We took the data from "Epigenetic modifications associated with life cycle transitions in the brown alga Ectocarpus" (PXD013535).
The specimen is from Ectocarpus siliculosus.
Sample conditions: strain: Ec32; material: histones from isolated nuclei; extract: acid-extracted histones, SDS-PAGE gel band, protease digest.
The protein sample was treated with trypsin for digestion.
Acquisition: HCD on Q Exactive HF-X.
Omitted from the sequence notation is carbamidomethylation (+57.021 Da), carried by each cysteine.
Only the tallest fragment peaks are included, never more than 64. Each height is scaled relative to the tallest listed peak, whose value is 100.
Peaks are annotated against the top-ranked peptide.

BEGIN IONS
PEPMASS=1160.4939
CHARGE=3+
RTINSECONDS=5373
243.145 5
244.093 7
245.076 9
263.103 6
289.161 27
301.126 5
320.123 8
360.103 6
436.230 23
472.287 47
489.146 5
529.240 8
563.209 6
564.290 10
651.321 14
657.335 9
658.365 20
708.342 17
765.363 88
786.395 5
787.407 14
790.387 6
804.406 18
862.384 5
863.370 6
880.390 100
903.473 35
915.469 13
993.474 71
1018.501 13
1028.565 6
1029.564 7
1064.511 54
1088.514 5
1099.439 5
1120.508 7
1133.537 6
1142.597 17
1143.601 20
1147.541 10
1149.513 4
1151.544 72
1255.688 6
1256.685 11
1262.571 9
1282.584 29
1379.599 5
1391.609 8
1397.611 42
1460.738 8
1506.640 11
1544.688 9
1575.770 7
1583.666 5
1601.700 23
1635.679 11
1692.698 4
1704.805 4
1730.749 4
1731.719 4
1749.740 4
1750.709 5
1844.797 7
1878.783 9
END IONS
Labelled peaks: {"289.161": "y3", "436.230": "y4", "564.290": "y5", "651.321": "y6", "708.342": "y7", "765.363": "y8", "880.390": "y9", "993.474": "y10", "1064.511": "y11", "1151.544": "y12", "1282.584": "y13", "1397.611": "y14", "1544.688": "y15", "1601.700": "y16", "1730.749": "y17", "1844.797": "y19", "529.240": "b4", "657.335": "b5", "804.406": "b6", "903.473": "b7", "1018.501": "b8", "1147.541": "b9", "1262.571": "b10", "1391.609": "b11", "1506.640": "b12", "1635.679": "b13", "1692.698": "b14", "1099.439": "b19²⁺", "862.384": "y9-H2O", "863.370": "y9-NH3", "1133.537": "y12-H2O", "1379.599": "y14-H2O", "786.395": "b6-H2O", "1731.719": "b15-H2O", "243.145": "NK internal", "244.093": "EGG internal", "245.076": "DE internal", "263.103": "FD internal", "320.123": "GFD internal", "360.103": "DED internal", "489.146": "DEDE internal"}
Leading candidate: IDWNKFVDEDEDEGGEGFDMSALDGGSQFGGR
Confidence: 0.99
Other candidates: -
PTMs: none; Chemical formula: C148H211N39O57S; Monoisotopic mass: 3478.4532 Da; Backbone bonds with an ion: 26 of 31; Protein: CS domain-containing protein (Esi_0301_0005, D8LKN6); Location: 103-134; Protein's organism: Ectocarpus siliculosus; Observed mass: 3478.460 Da; Residues the ladder does not order: I1-N4, G30-R32